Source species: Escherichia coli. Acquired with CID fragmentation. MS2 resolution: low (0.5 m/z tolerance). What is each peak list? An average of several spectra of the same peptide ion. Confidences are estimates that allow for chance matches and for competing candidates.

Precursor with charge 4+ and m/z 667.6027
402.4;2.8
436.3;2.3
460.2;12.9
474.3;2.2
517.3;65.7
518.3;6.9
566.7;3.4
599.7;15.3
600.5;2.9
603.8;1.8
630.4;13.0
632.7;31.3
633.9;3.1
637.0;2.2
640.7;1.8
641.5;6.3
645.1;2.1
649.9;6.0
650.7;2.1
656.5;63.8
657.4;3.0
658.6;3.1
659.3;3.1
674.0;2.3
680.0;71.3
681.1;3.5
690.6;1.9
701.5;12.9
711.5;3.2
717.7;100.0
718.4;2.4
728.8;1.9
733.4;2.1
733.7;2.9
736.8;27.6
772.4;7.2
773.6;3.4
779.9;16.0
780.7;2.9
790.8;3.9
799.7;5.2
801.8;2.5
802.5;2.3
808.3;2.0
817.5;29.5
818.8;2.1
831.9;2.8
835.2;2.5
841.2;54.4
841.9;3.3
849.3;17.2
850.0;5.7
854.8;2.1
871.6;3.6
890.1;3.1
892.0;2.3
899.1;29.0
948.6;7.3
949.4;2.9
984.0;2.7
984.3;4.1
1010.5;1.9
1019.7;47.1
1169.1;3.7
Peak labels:
- y4+, 460.2
- y5+, 517.3
- y5+ iso1, 518.3
- b15+++, 599.7
- y6+, 630.4
- b16+++, 632.7
- b17+++, 656.5
- b18+++, 680.0
- y7+, 701.5
- b19+++, 717.7
- b20+++, 736.8
- y8+, 772.4
- y8+ iso1, 773.6
- b21+++, 779.9
- b22+++, 817.5
- b14++, 849.3
- y9+, 871.6
- b15++, 899.1
- b16++, 948.6
- b17++, 984.0
- b18++, 1019.7
- b21++, 1169.1
Assignment: ENLRHHFEVDASYVVVAALGELAK (almost certain, 99%)
Modifications: none; Molecular formula: C120H187N33O36; Monoisotopic mass: 2666.3816 Da; Share of listed intensity explained: 77%; Source protein: Pyruvate dehydrogenase E1 component (aceE, P0AFG8)